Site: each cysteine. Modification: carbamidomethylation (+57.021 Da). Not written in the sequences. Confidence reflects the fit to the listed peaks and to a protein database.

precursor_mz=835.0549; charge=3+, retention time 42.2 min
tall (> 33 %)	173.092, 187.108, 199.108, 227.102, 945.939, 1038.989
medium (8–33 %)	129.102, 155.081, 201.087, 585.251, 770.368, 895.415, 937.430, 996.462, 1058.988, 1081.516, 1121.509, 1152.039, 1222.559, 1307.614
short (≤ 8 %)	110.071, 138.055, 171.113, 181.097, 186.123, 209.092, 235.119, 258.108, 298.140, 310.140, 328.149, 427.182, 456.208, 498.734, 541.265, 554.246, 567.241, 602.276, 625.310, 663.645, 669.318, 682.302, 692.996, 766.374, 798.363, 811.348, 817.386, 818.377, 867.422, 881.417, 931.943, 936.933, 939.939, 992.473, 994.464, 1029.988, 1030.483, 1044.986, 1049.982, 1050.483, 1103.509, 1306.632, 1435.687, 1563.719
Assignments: {"y_2+": 187.108, "y_10+": 1081.516, "y_10++": 541.265, "y_12+": 1307.614, "y_18++": 939.939, "y_20++": 1038.989, "y_21++": 1103.509, "y_22++": 1152.039, "b_2+": 201.087, "b_3+": 298.140, "b_4+": 427.182, "b_8+": 811.348, "b_20++": 1030.483, "y_20-H2O++": 1029.988, "a_2+": 173.092, "EGA internal": 258.108, "EPT-H2O internal": 310.140, "EPT internal": 328.149, "PTEGA internal": 456.208, "PEPTE internal": 554.246, "PTEGAE internal": 585.251, "PKDAEQ internal": 669.318}
Top hit: AEPEPTEGAEGKPEPPKDAEQEPA (90%)
Molecular formula: C106H163N27O43
Precursor error: +1.2 ppm
Backbone bonds with an ion: 9 of 23
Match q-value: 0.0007
Organism: Bos taurus
Termini: one end was not made by the enzyme
Order not shown by the fragments: A1-E2, P5-T6, E7-G8, A9-K12, P13-E14, P15-E20, Q21-E22, P23-A24

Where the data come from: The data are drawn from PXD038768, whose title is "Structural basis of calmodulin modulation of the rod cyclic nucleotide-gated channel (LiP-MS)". organism=Bos taurus. Conditions of this sample: material: rod outer segment membranes. Proteins were cut into peptides with trypsin. The measurements used Orbitrap Exploris 480 as the mass spectrometer and HCD for fragmentation.